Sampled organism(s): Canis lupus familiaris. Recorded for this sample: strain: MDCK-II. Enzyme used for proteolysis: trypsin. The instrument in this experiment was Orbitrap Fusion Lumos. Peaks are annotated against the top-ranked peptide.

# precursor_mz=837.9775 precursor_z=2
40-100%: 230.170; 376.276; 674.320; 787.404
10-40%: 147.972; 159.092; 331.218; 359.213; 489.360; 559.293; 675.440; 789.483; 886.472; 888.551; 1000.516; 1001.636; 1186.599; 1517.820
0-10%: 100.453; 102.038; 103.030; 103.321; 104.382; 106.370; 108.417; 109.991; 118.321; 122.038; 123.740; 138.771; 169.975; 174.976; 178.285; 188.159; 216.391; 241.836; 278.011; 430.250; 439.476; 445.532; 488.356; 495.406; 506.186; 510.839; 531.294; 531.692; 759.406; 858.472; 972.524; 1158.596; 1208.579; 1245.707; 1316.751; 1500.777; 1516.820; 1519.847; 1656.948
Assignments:
b4 674.320
y1 376.276
intact tag 230.170
b5 787.404
b6 886.472
b7 1000.516
y2 489.360
y4 789.483
b1 359.213
b3 559.293
a1 331.218
b8 1186.599
y6 1001.636
y3 675.440
y5 888.551
Imm-W 159.092
b2 430.250
y9 1316.751
a8 1158.596
a7 972.524
a3 531.294
a5 759.406
y8 1245.707
a6 858.472
Peptide: (tmt)-EAEDIVNWLK(tmt)
Confidence: 99%
Also possible: none
Modifications: a TMT 6/10/11-plex tag on the N-terminus and a TMT 6/10/11-plex tag on K10 | Cleavages seen: 9 of 9 | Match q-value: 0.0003 | From protein: Protein disulfide-isomerase (P4HB, A0A8C0RUF5) | Species: Canis lupus | Neutral mass: 1673.940 Da